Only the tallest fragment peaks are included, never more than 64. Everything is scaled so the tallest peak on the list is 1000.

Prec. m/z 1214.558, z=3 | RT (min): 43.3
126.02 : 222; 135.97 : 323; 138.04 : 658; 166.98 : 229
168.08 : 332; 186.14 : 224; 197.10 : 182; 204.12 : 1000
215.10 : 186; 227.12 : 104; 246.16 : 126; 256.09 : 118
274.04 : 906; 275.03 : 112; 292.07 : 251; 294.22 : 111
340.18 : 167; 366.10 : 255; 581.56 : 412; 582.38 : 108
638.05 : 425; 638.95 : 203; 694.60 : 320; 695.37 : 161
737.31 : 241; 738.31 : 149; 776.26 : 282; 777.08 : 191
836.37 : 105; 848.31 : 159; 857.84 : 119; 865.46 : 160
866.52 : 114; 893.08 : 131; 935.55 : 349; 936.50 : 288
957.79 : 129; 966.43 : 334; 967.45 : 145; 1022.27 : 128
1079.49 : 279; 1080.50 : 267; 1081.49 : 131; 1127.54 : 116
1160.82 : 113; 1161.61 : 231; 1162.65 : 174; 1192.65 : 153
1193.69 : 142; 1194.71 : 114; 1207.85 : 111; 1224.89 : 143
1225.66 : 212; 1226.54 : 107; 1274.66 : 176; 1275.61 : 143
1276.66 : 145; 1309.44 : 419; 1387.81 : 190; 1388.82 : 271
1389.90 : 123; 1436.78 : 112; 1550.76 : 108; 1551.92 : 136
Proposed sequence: RHPYFYAPELLYYAEQYNEILTQCCAEADK - fairly high, 90%
PTMs: none
Share of listed intensity explained: 26%
Cleavages seen: 9 of 29
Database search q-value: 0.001
Protein's organism: Mus musculus
Ions assigned: b2 at 294.22; b7 at 935.55; b9 at 1161.61; b9++ at 581.56; b10 at 1274.66; b10++ at 638.05; b11 at 1387.81; b11++ at 694.60; b12 at 1550.76; b12++ at 776.26; b14++ at 893.08; b15++ at 957.79; b19++ at 1224.89; immonium Y at 135.97; b9 M+1 at 1162.65; b10 M+1 at 1275.61

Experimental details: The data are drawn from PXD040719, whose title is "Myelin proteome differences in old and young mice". organism=Mus musculus. Sample conditions: strain: C57BL/6J; material: sciatic nerve myelin fraction (pooled nerves); extract: myelin isolated by sucrose gradient ultracentrifugation. Protein digestion was performed with trypsin. MS instrument: Orbitrap Fusion Lumos | fragmentation: HCD. Expect fragment mass errors of up to 0.5 m/z.